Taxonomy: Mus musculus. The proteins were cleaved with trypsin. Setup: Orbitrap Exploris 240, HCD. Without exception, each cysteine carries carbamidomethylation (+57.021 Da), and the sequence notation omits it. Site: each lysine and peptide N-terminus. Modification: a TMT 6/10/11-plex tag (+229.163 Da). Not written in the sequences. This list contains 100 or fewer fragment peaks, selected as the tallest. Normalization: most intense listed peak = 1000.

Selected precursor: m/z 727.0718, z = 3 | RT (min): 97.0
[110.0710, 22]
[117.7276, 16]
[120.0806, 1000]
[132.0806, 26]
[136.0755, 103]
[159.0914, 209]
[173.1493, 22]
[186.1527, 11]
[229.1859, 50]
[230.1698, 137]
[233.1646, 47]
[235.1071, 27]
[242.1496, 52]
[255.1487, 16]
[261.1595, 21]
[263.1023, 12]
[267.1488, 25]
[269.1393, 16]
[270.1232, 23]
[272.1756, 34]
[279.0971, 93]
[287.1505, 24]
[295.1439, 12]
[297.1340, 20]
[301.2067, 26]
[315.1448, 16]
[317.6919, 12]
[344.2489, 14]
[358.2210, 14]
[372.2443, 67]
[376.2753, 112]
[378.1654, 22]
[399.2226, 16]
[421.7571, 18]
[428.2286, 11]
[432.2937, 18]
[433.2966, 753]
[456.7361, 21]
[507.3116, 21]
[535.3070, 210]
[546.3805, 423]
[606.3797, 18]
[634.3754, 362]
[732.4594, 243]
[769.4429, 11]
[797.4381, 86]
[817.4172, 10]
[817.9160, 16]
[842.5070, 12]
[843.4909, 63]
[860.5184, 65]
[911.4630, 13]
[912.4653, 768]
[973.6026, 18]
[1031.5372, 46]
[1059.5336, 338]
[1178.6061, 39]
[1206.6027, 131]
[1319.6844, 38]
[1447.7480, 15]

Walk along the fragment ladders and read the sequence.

At charge 3+, a precursor m/z of 727.0718 gives a neutral mass of 2178.194 Da.

Take water plus a proton (19.018) as the start and read the y series from the C-terminus:
y1 376.2753: +357.2575 = K(+229.16)
y2 433.2966: +57.0213 = G
y3 546.3805: +113.0839 = L/I
y4 732.4594: +186.0789 = W
y5 860.5184: +128.0590 = Q
y6 973.6026: +113.0842 = L/I
Difference between MH+ and the last y ion: 1205.60 = a stretch that the mass alone does not identify

b series (read from the N-terminus; start 1.007, a proton):
b1 301.2067: +300.1994 = A with the terminal +229.16
b2 372.2443: +71.0376 = A
b3 535.3070: +163.0627 = Y
b4 634.3754: +99.0684 = V
b5 797.4381: +163.0627 = Y
b6 912.4653: +115.0272 = D
b7 1059.5336: +147.0683 = F
b8 1206.6027: +147.0691 = F
b9 1319.6844: +113.0817 = L/I
b10 1447.7480: +128.0636 = Q

Answer: the peptide is AAYVYDFFLQWIGK, with calculated mass 2178.192 Da. Telling L from I takes more than these masses.

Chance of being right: 99%
Fragment matches: 376.2753 y1, 433.2966 y2, 546.3805 y3, 732.4594 y4, 860.5184 y5, 973.6026 y6, 301.2067 b1, 372.2443 b2, 535.3070 b3, 634.3754 b4, 797.4381 b5, 912.4653 b6, 1059.5336 b7, 1206.6027 b8, 1319.6844 b9, 1447.7480 b10, 358.2210 y4-NH3++, 843.4909 y5-NH3, 344.2489 a2, 507.3116 a3, 606.3797 a4, 769.4429 a5, 1031.5372 a7, 1178.6061 a8, 233.1646 FL-CO internal, 235.1071 AY internal, 242.1496 LQ internal, 261.1595 FL internal, 263.1023 DF internal, 267.1488 FF-CO internal, 279.0971 YD internal, 287.1505 QW-CO internal, 295.1439 FF internal, 315.1448 QW internal, 378.1654 VYD internal, 428.2286 LQW internal, 120.0806 immonium F, 136.0755 immonium Y, 159.0914 immonium W, 230.1698 tag ion